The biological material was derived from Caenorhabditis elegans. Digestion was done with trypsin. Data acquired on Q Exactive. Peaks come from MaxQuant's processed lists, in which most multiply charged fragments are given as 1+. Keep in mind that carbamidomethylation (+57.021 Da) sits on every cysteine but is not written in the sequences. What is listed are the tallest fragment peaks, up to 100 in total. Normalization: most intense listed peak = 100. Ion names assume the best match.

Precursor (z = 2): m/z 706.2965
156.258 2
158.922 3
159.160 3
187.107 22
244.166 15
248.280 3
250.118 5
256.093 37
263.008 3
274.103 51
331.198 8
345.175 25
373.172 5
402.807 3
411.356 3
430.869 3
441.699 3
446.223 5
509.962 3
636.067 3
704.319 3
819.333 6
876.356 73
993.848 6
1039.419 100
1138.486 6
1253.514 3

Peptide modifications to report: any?
No, none.

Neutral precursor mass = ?
Computed: 1410.578 Da. Method: (m/z − 1.00728) × 2.

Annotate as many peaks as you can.
244.166 is y2; 256.093 is b3-H2O; 274.103 is b3; 331.198 is y3; 345.175 is a4; 373.172 is b4; 446.223 is y4; 819.333 is y7; 876.356 is y8; 1039.419 is y9; 1138.486 is y10; 1253.514 is y11

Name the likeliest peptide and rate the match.
ASDVYGDEEDSPK
Reliability: 99%
Other contenders: none found

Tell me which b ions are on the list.
b3 and b4.

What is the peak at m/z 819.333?
m/z 819.333 is assigned as y7, that is, the last 7 residues (DEEDSPK), charge 1+.